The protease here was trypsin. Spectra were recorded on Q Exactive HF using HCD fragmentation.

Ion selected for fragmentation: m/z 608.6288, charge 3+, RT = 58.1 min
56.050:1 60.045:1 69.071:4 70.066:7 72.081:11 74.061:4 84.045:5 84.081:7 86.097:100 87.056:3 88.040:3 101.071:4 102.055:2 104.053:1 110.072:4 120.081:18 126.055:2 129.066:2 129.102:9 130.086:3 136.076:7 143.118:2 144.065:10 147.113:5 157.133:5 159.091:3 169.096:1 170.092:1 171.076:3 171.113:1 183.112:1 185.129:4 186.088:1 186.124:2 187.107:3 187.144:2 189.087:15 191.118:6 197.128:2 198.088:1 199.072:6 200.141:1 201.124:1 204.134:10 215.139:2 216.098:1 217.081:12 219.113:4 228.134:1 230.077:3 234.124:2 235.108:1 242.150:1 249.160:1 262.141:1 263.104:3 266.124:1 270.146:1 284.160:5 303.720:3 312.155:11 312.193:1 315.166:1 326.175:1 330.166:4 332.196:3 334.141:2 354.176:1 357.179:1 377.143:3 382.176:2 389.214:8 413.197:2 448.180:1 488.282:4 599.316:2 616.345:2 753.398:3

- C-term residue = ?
  The residue is lysine (K).

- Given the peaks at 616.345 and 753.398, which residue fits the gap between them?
  For a gap of 137.053, the match is histidine (H), with residue mass 137.059.

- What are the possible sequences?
  DTIAFDNFFHQVGQGK
Confidence in the match: secure, 99%

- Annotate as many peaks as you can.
  72.081 imm. V, 74.061 y1^2+, 84.045 imm. Q-NH3, 84.081 imm. K-NH3, 86.097 imm. L/I, 87.056 imm. N, 88.040 a1, 101.071 imm. Q, 110.072 imm. H, 120.081 imm. F, 129.102 y1-H2O, 130.086 y1-NH3, 147.113 y1, 157.133 int(IA-CO), 185.129 int(IA), 186.088 int(GQ), 186.124 y2-H2O, 187.107 y2-NH3, 187.144 int(TI-CO), 189.087 a2, 191.118 int(AF-CO), 197.128 int(TI-H2O), 199.072 b2-H2O, 200.141 int(QV-CO), 204.134 y2, 215.139 int(TI), 217.081 b2, 219.113 int(AF), 228.134 int(QV), 230.077 int(DN), 235.108 int(FD-CO), 263.104 int(FD), 266.124 int(HQ), 312.155 b3-H2O, 315.166 y3-NH3, 330.166 b3, 332.196 y3, 334.141 int(AFD), 377.143 int(FDN), 389.214 y4, 448.180 int(AFDN), 488.282 y5, 599.316 y6-NH3, 616.345 y6, 753.398 y7

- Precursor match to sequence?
  m/z (calc) = 608.6286; error = +0.4 ppm.

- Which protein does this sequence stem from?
  AlkP superfamily (MdoB) (R53137_KAKDMLNK_01508, A0ABM9N1F3), residues 302 to 317 (not unique: other genes encoding it, 1).

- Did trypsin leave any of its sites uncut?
  No missed sites.

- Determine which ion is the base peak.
  The m/z 86.097 peak is imm. L/I, meaning the immonium ion of leucine or isoleucine.